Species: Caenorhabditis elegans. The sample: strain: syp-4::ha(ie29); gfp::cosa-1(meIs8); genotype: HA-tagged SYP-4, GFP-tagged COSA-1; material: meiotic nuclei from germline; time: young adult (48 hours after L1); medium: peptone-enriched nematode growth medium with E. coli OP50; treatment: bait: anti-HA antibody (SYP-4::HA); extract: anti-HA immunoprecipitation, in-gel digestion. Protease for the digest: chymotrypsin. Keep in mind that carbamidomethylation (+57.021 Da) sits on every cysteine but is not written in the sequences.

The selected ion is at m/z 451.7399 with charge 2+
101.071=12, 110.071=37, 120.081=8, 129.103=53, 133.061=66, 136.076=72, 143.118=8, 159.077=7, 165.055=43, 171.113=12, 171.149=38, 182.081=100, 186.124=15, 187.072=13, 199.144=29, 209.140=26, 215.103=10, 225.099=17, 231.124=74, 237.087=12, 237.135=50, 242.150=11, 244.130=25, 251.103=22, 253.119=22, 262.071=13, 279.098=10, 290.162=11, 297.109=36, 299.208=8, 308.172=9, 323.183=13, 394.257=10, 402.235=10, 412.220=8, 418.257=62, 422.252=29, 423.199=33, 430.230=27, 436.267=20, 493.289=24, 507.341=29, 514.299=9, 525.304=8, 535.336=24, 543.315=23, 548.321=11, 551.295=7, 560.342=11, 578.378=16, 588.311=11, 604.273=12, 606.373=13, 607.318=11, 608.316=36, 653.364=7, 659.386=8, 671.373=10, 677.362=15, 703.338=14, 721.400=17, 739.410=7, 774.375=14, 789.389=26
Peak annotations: 182.081 -> y1; 297.109 -> y2; 604.273 -> y5; 789.389 -> y7; 171.113 -> b2; 299.208 -> b3; 436.267 -> b4; 535.336 -> b5; 606.373 -> b6; 721.400 -> b7; 279.098 -> y2-H2O; 418.257 -> b4-H2O; 143.118 -> a2; 507.341 -> a5; 578.378 -> a6; 308.172 -> internal HVA; 323.183 -> internal GKH; 422.252 -> internal GKHV; 423.199 -> internal HVAD; 110.071 -> H immonium; 136.076 -> Y immonium
Matches:
#1 LGKHVADY, 99%
Molecular formula: C41H63N11O12
Matched intensity: 41%
Protein: Large ribosomal subunit protein uL18 (rpl-5, P49405)
Residues: 199-206
Organism: Caenorhabditis elegans
Measured neutral mass: 901.465 Da
Order not fixed by the main ion series: none